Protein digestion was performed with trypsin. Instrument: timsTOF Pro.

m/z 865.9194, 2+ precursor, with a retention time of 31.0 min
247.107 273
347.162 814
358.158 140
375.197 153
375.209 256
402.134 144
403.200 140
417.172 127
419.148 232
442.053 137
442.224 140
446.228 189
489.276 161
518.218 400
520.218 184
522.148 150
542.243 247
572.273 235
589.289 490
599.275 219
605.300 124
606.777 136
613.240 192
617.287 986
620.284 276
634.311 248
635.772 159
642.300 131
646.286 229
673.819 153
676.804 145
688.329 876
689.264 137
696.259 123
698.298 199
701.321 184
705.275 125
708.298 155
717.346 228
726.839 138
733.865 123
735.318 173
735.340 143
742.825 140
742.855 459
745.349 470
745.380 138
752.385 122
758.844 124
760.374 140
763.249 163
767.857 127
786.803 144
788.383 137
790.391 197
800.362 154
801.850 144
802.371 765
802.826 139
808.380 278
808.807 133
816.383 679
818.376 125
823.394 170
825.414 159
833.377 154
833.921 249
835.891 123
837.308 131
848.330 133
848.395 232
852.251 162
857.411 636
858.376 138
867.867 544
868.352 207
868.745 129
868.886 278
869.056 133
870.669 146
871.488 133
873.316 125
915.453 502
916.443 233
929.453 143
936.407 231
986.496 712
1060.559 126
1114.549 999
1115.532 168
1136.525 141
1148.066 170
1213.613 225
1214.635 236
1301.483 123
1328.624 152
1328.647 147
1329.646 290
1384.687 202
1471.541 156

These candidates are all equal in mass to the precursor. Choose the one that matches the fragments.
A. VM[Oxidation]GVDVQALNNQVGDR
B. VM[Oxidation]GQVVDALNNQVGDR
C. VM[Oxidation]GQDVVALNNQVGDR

A. The b and y ion matches total 16 for A, 10 for B and 11 for C.

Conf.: 0.99
Fragment ions: 247.107 b2; 347.162 y3; 403.200 b4; 442.224 int. VDVQ; 446.228 y4; 518.218 b5; 599.275 b6-H2O; 617.287 b6; 688.329 y6; 733.865 y14-H2O^2; 742.855 y14^2; 745.349 b7; 752.385 b8-CH4SO; 788.383 a8; 802.371 y7; 816.383 b8; 833.921 p-CH4SO^2; 857.411 p-NH3^2; 915.453 y8; 929.453 b9; 986.496 y9; 1114.549 y10; 1213.613 y11; 1328.647 y12; 1384.687 b13